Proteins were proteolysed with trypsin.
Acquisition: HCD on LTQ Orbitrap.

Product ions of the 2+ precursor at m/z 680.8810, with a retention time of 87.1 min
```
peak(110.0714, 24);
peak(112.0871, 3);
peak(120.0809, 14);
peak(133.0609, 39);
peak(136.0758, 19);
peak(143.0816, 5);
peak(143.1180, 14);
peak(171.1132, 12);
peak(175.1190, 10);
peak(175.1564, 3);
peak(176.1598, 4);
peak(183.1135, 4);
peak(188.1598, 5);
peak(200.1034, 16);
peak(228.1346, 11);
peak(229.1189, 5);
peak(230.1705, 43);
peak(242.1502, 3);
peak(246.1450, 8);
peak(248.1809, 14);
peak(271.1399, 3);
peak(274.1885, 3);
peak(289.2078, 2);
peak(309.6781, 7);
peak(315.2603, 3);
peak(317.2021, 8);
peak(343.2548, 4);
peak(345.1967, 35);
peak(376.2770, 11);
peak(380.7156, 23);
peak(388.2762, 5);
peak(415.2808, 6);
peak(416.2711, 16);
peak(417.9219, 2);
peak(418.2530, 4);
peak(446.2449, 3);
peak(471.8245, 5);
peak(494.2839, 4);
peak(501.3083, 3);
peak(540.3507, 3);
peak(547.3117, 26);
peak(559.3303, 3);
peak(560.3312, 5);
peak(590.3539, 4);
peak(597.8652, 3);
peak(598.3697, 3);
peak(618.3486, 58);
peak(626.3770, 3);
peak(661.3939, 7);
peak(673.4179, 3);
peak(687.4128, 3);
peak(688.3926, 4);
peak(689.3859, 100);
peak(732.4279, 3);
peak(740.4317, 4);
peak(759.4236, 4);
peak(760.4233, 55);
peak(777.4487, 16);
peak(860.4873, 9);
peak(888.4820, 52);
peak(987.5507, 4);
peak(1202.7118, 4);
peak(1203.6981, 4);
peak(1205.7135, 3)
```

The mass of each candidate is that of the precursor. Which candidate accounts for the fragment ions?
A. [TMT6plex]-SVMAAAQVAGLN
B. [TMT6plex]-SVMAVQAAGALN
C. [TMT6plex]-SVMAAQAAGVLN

Choice A, [TMT6plex]-SVMAAAQVAGLN. b and y ions that find a matching peak: 10 for A, 7 for B and 8 for C.

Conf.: 0.90
Peak labels: 133.0609 -> y(1), 143.0816 -> int(AA), 143.1180 -> int(VA-CO), 171.1132 -> int(VA), 200.1034 -> int(AQ), 228.1346 -> y(2)-H2O, 229.1189 -> y(2)-NH3, 230.1705 -> cleaved tag, 242.1502 -> int(AGL), 246.1450 -> y(2), 271.1399 -> int(AAQ), 289.2078 -> a(1), 317.2021 -> b(1), 388.2762 -> a(2), 416.2711 -> b(2), 547.3117 -> b(3), 590.3539 -> a(4), 618.3486 -> b(4), 661.3939 -> a(5), 689.3859 -> b(5), 732.4279 -> a(6), 760.4233 -> b(6), 860.4873 -> a(7), 888.4820 -> b(7), 987.5507 -> b(8)